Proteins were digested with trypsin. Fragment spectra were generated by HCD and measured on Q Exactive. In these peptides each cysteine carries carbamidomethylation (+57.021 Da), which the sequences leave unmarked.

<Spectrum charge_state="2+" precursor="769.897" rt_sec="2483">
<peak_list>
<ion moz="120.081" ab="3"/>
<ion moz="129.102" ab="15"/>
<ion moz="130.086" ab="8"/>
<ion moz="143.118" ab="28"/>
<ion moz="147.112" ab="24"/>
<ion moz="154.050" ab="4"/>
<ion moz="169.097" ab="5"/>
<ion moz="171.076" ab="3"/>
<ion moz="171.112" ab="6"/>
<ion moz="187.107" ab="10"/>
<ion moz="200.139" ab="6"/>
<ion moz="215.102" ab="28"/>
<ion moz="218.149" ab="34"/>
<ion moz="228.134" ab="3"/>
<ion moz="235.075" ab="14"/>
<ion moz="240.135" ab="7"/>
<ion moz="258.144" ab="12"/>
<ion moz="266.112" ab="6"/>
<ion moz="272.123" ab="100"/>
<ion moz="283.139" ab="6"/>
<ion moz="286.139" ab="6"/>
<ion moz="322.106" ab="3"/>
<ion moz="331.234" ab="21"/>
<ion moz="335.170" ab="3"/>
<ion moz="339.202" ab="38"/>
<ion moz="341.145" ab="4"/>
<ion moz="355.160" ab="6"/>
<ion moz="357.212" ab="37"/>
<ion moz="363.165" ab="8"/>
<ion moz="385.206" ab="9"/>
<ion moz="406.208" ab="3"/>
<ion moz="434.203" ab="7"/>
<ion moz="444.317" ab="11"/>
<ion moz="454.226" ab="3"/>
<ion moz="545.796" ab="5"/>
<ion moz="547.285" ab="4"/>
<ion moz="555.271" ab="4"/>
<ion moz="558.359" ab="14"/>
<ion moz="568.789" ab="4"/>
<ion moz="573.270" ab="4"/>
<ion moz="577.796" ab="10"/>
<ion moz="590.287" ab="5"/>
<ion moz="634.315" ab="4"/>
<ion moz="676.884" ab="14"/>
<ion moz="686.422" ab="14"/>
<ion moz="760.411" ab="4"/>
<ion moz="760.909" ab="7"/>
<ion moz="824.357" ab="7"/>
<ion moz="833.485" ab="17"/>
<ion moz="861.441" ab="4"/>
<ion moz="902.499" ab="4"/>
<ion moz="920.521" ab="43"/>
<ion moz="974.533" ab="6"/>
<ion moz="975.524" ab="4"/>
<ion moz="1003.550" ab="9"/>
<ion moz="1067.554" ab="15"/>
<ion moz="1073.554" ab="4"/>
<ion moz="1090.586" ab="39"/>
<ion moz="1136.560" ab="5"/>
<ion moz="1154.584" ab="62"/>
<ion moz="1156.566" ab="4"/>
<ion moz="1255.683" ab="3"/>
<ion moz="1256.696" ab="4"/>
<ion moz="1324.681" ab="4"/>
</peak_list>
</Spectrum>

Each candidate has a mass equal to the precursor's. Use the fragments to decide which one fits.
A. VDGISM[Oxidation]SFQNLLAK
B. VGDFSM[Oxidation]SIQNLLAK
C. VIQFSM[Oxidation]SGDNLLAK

Option A.

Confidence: 0.99
Identified fragments:
* 272.123 = b3
* 1154.584 = y10
* 920.521 = y8
* 1090.586 = y10-CH4SO
* 357.212 = a4
* 218.149 = y2
* 143.118 = internal GI-CO
* 215.102 = b2
* 147.112 = y1
* 331.234 = y3
* 833.485 = y7
* 1067.554 = y9
* 129.102 = y1-H2O
* 235.075 = internal SM[Oxidation]
* 558.359 = y5
* 686.422 = y6
* 258.144 = internal GIS
* 444.317 = y4
* 187.107 = a2
* 577.796 = y10^2+
* 1003.550 = y9-CH4SO
* 385.206 = b4
* 130.086 = y1-NH3
* 363.165 = internal SFQ
* 240.135 = internal GIS-H2O
* 286.139 = internal DGI
* 171.112 = internal GI
* 200.139 = y2-H2O
* 545.796 = y10-CH4SO^2+
* 902.499 = y8-H2O
* 568.789 = y10-H2O^2+
* 1324.681 = y12
* 228.134 = internal NL
* 120.081 = immonium F
* 322.106 = internal SM[Oxidation]S
* 454.226 = b5-H2O